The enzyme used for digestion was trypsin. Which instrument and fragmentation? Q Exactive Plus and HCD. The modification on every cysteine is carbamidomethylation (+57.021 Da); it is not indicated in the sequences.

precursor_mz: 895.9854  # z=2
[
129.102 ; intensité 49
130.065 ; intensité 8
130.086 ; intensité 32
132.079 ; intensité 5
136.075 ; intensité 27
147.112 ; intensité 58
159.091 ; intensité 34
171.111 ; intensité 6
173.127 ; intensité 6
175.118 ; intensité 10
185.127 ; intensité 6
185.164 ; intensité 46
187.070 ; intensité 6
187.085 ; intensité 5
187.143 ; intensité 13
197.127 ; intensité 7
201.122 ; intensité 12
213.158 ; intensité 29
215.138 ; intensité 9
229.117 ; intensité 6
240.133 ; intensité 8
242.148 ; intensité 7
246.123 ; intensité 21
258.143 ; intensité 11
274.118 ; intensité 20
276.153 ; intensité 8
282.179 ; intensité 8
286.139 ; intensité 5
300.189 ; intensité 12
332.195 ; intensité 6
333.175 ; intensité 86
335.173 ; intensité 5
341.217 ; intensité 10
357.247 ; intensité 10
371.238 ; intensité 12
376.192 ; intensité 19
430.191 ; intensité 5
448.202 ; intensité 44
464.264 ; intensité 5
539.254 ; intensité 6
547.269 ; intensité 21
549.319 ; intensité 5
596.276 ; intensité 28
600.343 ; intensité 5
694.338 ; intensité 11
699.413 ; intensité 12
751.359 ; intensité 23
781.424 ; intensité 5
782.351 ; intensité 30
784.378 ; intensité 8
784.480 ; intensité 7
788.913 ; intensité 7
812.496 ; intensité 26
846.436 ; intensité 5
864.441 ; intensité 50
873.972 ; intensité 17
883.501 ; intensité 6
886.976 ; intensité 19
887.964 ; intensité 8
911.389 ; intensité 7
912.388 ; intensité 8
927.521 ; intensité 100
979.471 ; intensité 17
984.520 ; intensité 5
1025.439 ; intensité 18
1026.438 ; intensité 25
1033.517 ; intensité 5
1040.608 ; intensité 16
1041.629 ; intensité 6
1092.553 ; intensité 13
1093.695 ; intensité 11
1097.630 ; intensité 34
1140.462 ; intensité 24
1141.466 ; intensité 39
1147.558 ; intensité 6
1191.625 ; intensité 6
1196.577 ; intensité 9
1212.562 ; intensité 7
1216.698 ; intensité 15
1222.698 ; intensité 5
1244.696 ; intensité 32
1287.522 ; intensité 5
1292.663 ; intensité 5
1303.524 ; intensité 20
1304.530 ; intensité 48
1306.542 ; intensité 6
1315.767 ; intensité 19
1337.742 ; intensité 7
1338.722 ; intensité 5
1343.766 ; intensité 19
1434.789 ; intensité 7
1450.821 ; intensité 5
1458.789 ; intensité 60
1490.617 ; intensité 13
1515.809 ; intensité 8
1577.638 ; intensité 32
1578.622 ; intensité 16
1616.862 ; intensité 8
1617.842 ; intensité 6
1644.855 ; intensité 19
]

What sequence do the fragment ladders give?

The precursor has m/z 895.9854 and charge 2+, which gives a neutral mass of 1789.956 Da.

y series | from C-terminus | start H2O + H+ (19.018):
y1 147.112: +128.094 = K
y2 276.153: +129.041 = E
y3 333.175: +57.022 = G
y4 448.202: +115.027 = D
y5 547.269: +99.067 = V
y6 694.338: +147.069 = F
y7 751.359: +57.021 = G
y8 864.441: +113.082 = L/I
y9 979.471: +115.030 = D
y10 1092.553: +113.082 = L/I
y11 1191.625: +99.072 = V
y12 1292.663: +101.038 = T
MH+ exceeds the last y ion by 498.30, corresponding to a gap of unknown composition

The b series is read from the N-terminus and starts from a proton (1.007):
b2 215.138: +214.131 = a gap that could be L/I + T
b3 371.238: +156.100 = R
b5 600.343: +229.105 = a gap that could be Q + T
b6 699.413: +99.070 = V
b7 812.496: +113.083 = L/I
b8 927.521: +115.025 = D
b9 1040.608: +113.087 = L/I
b10 1097.630: +57.022 = G
b11 1244.696: +147.066 = F
b12 1343.766: +99.070 = V
b13 1458.789: +115.023 = D
b14 1515.809: +57.020 = G
b15 1644.855: +129.046 = E
Step from the last b ion to MH+ less water: 128.10 = K

Given the precursor mass, the b ion at 371.238 and the y ion at 1292.663 break bonds that are 128.07 apart: Q

These steps get as far as [214.131]RQTVLDLGFVDGEK, leaving the gaps open. Mass does not tell L from I, so L stands for either.

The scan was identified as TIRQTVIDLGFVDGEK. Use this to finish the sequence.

TI accounts for the 214.131 gap (calc. 214.132).
Total: 1789.957 Da calculated, 1789.956 Da from the precursor.

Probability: 0.99
Peak assignments:
m/z 129.102: y1-H2O
m/z 130.086: y1-NH3
m/z 147.112: y1
m/z 171.111: int LG
m/z 173.127: int TV-CO
m/z 187.070: int GE
m/z 187.143: a2
m/z 197.127: b2-H2O
m/z 201.122: int TV
m/z 215.138: b2
m/z 229.117: int ID
m/z 258.143: y2-H2O
m/z 276.153: y2
m/z 286.139: int DLG
m/z 333.175: y3
m/z 371.238: b3
m/z 430.191: y4-H2O
m/z 448.202: y4
m/z 464.264: b8^2
m/z 547.269: y5
m/z 549.319: b10^2
m/z 600.343: b5
m/z 694.338: y6
m/z 699.413: b6
m/z 751.359: y7
m/z 788.913: y14^2
m/z 812.496: b7
m/z 846.436: y8-H2O
m/z 864.441: y8
m/z 886.976: p-H2O^2
m/z 927.521: b8
m/z 979.471: y9
m/z 1040.608: b9
m/z 1092.553: y10
m/z 1097.630: b10
m/z 1191.625: y11
m/z 1216.698: a11
m/z 1244.696: b11
m/z 1292.663: y12
m/z 1315.767: a12
m/z 1343.766: b12
m/z 1458.789: b13
m/z 1515.809: b14
m/z 1616.862: a15
m/z 1644.855: b15
Likely interfering peptide: VLSWYDNEWGYSNR (2+, m/z 894.90): y1 175.118, b2 213.158, b3 300.189, y3 376.192, y4 539.254, y5 596.276, y6 782.351, y8 1025.439, y9 1140.462, y10 1303.524